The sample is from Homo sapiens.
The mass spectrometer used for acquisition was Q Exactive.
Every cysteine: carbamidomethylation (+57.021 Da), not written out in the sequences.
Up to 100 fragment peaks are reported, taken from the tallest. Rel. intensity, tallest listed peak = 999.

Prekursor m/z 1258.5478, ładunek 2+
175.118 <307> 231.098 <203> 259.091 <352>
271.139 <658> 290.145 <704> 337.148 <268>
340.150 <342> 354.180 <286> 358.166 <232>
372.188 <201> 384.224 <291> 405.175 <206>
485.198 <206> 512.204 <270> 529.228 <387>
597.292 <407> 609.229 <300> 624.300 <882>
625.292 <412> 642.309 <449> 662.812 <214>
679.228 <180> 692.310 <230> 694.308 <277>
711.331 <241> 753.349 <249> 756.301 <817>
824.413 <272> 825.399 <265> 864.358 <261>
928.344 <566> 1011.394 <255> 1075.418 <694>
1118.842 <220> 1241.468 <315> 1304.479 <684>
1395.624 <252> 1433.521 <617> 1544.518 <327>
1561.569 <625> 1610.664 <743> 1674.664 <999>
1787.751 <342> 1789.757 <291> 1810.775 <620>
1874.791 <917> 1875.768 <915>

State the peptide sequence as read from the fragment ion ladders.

Given a precursor m/z of 1258.5478 and a charge of 2+, the neutral mass equals 2515.081 Da.

The y ladder begins at 19.018 (water plus a proton) and is read from the C-terminus:
y1 175.118: +156.100 = R
y2 290.145: +115.027 = D
y3 405.175: +115.030 = D
y5 609.229: +204.054 = tentatively G + M(+15.99), order unknown
y6 756.301: +147.072 = F
y8 928.344: +172.043 = tentatively D + G, order unknown
y9 1075.418: +147.074 = F
y11 1304.479: +229.061 = tentatively D + N, order unknown
y12 1433.521: +129.042 = E
y13 1561.569: +128.048 = Q
y14 1674.664: +113.095 = L/I
y15 1787.751: +113.087 = L/I
y16 1874.791: +87.040 = S
Delta (MH+ - last y): 641.30 = a stretch that the mass alone does not identify

b series, N-terminal residue first, counted from a proton (1.007):
b2 259.091: +258.084 = possibly E + E
b3 358.166: +99.075 = V
b5 529.228: +171.062 = tentatively G + N, order unknown
b6 642.309: +113.081 = L/I

The steps fix [gap 258.084]V[gap 171.062]LSLLQE[gap 229.061]F[gap 172.043]F[gap 204.054]DDR, where a mass stands for residues that they leave open. Leu and Ile weigh the same, so both are written L.

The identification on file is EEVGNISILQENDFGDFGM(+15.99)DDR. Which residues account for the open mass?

258.084 Da is EE, whose residues add up to 258.085.
171.062 Da is GN, whose residues add up to 171.064.
229.061 Da is ND, whose residues add up to 229.070.
172.043 Da is GD, whose residues add up to 172.048.
204.054 Da is GM(+15.99), whose residues add up to 204.057.
Peptide mass: 2515.081 Da (calculated).

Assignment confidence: 0.99
Identified fragments: y1 = 175.12, a2 = 231.10, b2 = 259.09, VGN internal = 271.14, y2 = 290.15, b3-H2O = 340.15, b3 = 358.17, GNIS internal = 372.19, VGNI internal = 384.22, y3 = 405.18, b5-NH3 = 512.20, b5 = 529.23, y5 = 609.23, b6-H2O = 624.30, b6 = 642.31, b7-H2O = 711.33, y6 = 756.30, b8-H2O = 824.41, b8-NH3 = 825.40, y8-CH4SO = 864.36, y8 = 928.34, y9 = 1075.42, y11 = 1304.48, y12 = 1433.52, y13 = 1561.57, y14-CH4SO = 1610.66, y14 = 1674.66, y15 = 1787.75, y16-CH4SO = 1810.78, y16 = 1874.79, y16+i = 1875.77